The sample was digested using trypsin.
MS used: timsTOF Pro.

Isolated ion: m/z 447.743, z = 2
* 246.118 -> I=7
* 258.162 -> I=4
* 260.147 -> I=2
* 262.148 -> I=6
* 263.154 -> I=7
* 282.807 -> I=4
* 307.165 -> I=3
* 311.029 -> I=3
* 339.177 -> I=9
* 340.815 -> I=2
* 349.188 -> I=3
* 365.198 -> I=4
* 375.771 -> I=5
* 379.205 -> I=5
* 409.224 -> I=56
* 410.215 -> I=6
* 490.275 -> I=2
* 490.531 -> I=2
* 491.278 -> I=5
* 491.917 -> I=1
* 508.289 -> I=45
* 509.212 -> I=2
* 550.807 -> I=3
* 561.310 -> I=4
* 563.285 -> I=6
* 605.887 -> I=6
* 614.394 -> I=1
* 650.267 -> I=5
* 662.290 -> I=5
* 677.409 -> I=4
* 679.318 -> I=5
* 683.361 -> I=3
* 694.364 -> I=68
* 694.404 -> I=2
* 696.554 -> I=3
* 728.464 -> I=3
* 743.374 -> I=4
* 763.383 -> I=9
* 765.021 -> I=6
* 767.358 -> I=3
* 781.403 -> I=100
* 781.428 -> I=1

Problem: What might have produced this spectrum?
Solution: ISWVFSR
Confidence: very high

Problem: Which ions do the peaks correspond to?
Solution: y2 at 262.148, y3 at 409.224, y4 at 508.289, y5 at 694.364, y6 at 781.403, y4-H2O at 490.275, y5-NH3++ at 339.177, y6-H2O at 763.383